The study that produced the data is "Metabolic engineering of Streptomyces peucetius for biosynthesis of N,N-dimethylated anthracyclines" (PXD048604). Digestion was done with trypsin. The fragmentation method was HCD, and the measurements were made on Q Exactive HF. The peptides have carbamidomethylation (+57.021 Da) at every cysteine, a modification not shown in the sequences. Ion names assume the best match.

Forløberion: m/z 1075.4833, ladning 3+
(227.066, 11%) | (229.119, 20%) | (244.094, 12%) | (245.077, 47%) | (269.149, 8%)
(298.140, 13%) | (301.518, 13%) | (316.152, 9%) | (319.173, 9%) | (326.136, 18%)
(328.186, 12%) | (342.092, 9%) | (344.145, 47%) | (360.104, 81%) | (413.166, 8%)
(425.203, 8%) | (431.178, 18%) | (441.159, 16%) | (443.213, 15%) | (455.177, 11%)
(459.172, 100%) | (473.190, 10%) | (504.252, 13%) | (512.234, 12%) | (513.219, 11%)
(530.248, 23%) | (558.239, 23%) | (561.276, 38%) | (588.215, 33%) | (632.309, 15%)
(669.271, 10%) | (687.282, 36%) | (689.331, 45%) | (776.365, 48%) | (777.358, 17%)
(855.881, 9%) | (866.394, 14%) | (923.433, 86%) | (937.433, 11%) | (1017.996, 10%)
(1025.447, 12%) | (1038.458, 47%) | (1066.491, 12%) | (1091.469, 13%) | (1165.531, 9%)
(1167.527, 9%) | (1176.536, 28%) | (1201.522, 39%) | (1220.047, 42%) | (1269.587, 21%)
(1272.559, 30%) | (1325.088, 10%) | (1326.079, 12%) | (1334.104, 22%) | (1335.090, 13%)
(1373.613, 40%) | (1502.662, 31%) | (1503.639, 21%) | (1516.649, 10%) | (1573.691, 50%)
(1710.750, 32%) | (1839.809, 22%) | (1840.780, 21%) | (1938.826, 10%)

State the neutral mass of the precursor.
Mass (neutral) 3223.428 Da, computed as (m/z − 1.00728) × 3.

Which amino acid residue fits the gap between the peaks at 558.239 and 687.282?
The difference is 129.043, which corresponds to glutamate (E), residue mass 129.043.

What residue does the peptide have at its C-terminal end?
R, that is, arginine.

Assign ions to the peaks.
319.173 [y3 +GSR], 504.252 [y6 +GGA], 561.276 [y7 +G], 632.309 [y8 +A], 689.331 [y9 +G], 776.365 [y10 +S], 923.433 [y11 +F], 1038.458 [y12 +D], 1201.522 [y13 +Y], 1272.559 [y14 +A], 1373.613 [y15 +T], 1502.662 [y16 +E], 1573.691 [y17 +A], 1710.750 [y18 +H], 855.881 [y18(2+)], 1839.809 [y19 +E], 1091.469 [y22(2+) +DQV], 1176.536 [y24(2+) +GI], 1220.047 [y25(2+) +S], 1269.587 [y26(2+) +V], 1334.104 [y27(2+) +E], 344.145 [b3 +VDE], 459.172 [b4 +D], 558.239 [b5 +V], 687.282 [b6 +E], 1025.447 [y21-NH3(2+)], 1167.527 [y24-H2O(2+)], 1325.088 [y27-H2O(2+)], 326.136 [b3-H2O], 441.159 [b4-H2O], 669.271 [b6-H2O], 1516.649 [b31-H2O(2+)], 316.152 [a3], 431.178 [a4], 530.248 [a5], 227.066 [int(DE-H2O)], 229.119 [int(VE)], 244.094 [int(DQ)], 245.077 [int(DE)], 328.186 [int(VEV)], 342.092 [int(DED-H2O)], 360.104 [int(DED)], 443.213 [int(DVEV)], 473.190 [int(EDVE)]

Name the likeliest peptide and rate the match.
VDEDVEVSGIDQVEHAETAYDFSGAGGGAGSR
Confidence: 0.99